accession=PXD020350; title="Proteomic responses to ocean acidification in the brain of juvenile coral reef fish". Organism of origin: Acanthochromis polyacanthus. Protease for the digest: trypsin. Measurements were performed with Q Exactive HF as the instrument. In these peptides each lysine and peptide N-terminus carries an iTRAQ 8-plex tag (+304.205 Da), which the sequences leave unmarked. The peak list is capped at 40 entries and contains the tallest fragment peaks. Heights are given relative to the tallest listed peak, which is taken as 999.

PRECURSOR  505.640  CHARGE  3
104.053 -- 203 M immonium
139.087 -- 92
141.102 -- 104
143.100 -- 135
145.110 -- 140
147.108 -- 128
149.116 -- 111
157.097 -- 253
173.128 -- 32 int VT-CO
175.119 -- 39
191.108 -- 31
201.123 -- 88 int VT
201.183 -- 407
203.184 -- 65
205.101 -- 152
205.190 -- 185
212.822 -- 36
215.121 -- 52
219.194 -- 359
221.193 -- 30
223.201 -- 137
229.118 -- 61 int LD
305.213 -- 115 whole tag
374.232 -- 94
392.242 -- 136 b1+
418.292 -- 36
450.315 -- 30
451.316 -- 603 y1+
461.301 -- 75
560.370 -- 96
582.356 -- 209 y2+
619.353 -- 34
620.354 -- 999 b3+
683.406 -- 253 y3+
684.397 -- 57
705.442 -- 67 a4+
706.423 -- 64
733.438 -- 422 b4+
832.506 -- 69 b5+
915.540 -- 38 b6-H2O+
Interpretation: SLDLVTMK
Reliability: 65%
Also possible: SIDLVTMK, 35%
Measured neutral mass: 1513.898 Da